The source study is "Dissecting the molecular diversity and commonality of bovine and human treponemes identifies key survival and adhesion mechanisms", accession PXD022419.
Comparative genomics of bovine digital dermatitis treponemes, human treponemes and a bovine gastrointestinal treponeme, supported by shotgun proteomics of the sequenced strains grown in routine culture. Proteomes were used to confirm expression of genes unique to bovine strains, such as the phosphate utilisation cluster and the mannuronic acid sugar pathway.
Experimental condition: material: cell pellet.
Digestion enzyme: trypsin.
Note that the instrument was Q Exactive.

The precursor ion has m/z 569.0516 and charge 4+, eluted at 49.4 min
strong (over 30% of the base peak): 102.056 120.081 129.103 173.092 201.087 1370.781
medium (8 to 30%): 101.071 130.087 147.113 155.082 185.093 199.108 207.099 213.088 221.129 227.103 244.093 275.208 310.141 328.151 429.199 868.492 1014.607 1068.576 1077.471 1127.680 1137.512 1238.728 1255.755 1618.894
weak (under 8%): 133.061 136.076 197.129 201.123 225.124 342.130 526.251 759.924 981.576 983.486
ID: AEIDPETFDQLNIRENLKK (possible); alternatively AEIDPETFDQLNIRENIKK (possible)
Neutral mass: 2272.177 Da
Fragment assignments, assuming the first:
101.071 → immonium Q
102.056 → immonium E
120.081 → immonium F
129.103 → y1-H2O
130.087 → y1-NH3
147.113 → y1
173.092 → a2
185.093 → internal DP-CO
199.108 → internal PE-CO
201.087 → b2
213.088 → internal DP
227.103 → internal PE
244.093 → internal DQ
275.208 → y2
310.141 → internal PET-H2O
328.151 → internal PET
342.130 → internal DPE
429.199 → b4
526.251 → b5
1014.607 → y8
1238.728 → y10-NH3
1255.755 → y10
1370.781 → y11
1618.894 → y13